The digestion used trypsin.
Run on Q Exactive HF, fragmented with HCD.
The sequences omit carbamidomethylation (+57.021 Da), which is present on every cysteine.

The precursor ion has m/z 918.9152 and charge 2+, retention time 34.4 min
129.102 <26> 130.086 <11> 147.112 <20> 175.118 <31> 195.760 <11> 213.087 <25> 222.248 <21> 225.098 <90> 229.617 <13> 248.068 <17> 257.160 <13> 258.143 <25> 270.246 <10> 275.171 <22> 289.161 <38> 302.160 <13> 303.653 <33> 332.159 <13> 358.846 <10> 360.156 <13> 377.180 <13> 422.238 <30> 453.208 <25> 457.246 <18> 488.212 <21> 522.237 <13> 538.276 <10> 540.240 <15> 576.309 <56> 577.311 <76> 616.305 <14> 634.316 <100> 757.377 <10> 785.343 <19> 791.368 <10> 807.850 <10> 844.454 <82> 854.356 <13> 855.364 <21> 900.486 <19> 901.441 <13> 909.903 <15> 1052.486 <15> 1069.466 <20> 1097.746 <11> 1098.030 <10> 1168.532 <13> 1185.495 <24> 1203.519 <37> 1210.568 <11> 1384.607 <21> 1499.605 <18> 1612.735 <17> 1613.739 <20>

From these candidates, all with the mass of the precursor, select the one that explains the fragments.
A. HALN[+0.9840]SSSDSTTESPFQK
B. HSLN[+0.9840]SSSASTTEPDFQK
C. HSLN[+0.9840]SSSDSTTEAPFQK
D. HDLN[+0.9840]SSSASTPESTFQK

It's B: HSLN[+0.9840]SSSASTTEPDFQK. Matched b and y fragment ions: 3 for A, 12 for B, 9 for C and 3 for D.

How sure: 0.98
Peak assignments:
y1	147.112
y2	275.171
y3	422.238
y5	634.316
y9	1052.486
y13	1384.607
y15	1612.735
b2	225.098
b4	453.208
b5	540.240
b8	785.343
b12	1203.519
y1-H2O	129.102
y1-NH3	130.086
y2-H2O	257.160
y2-NH3	258.143
y5-H2O	616.305
b9-H2O	854.356
b12-H2O	1185.495
precursor-H2O++	909.903
int. PD	213.087
int. PDF	360.156
int. PDFQ	488.212
y15 13C	1613.739